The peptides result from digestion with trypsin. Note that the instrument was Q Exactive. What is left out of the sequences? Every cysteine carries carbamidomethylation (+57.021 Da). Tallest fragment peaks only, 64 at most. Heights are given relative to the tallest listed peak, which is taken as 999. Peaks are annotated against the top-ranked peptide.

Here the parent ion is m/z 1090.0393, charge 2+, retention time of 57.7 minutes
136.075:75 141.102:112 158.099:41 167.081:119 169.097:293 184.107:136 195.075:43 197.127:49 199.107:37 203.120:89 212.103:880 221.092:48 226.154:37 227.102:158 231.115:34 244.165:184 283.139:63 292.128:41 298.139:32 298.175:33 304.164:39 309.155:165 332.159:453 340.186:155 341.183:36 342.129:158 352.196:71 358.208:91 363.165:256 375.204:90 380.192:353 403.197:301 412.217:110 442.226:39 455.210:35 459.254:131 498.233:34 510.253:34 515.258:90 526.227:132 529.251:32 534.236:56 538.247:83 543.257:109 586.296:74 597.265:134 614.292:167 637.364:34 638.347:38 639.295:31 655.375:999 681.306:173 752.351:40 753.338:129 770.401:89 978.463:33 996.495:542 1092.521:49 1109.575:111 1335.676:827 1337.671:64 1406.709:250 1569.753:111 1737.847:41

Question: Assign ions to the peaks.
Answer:
imm. Y	136.075
a2	203.120
y2-H2O	226.154
b2	231.115
y2	244.165
int(NPA)	283.139
int(APE)	298.139
int(PVT)	298.175
int(PNP)	309.155
int(PAY)	332.159
int(PEL)	340.186
y3-NH3	341.183
int(PED)	342.129
y3	358.208
int(PNPA)	380.192
int(PAYA)	403.197
int(PVTN)	412.217
y4-NH3	442.226
int(LPED)	455.210
y4	459.254
int(PEDPV)	538.247
int(PNPAY)	543.257
int(PNPAYA)	614.292
y6-H2O	637.364
y6-NH3	638.347
int(PEDPVT)	639.295
y6	655.375
int(PELPED)	681.306
y7	770.401
y9	996.495
y10	1109.575
y12	1335.676
y13	1406.709
y16	1737.847

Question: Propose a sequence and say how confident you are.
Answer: {"MVPNPAYAPELPEDPVTNPK": "99%"}

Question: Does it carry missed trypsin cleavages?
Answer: No missed cleavages.